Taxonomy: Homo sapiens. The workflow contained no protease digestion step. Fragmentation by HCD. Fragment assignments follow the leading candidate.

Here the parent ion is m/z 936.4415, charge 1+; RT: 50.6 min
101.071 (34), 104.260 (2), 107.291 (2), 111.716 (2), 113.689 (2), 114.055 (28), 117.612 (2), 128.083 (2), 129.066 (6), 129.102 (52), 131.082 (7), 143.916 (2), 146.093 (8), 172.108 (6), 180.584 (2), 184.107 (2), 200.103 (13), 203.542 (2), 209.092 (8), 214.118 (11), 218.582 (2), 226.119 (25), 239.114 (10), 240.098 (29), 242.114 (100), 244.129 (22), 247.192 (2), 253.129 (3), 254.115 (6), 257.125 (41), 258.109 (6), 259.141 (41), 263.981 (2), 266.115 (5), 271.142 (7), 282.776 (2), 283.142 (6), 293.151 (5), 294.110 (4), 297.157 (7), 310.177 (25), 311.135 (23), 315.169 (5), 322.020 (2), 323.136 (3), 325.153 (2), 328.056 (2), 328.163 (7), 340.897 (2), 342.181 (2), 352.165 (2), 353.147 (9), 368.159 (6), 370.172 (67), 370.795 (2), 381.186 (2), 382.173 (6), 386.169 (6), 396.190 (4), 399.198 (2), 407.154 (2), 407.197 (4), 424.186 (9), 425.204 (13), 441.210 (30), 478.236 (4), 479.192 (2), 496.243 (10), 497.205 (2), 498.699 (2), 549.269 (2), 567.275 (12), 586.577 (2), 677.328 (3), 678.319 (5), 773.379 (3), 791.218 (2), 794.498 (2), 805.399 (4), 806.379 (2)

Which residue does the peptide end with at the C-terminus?
Tyrosine, i.e. Y.

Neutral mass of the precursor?
935.434 Da, from (m/z − 1.00728) × 1.

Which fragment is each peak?
101.07 imm Q
114.06 b1
172.11 int QA-CO
200.10 int QA
214.12 a2
242.11 b2
244.13 int DK
257.13 int QQ
258.11 int AAD
271.14 int QAA
310.18 y2
315.17 int ADK
328.16 int QQA
342.18 a3
370.17 b3
386.17 int QAAD
399.20 int QQAA
424.19 b4-NH3
425.20 y3
441.21 b4
496.24 y4
549.27 y5-H2O
567.28 y5
677.33 y6-H2O

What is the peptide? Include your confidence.
* (+42.01)-AQQAADKY, probability 99%

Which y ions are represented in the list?
y2, y3, y4 and y5.

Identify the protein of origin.
Myosin-9 (MYH9, P35579), residues 2 to 9.

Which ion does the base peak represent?
Ion b2 is the peak at m/z 242.114: the first 2 residues (AQ), charge 1+.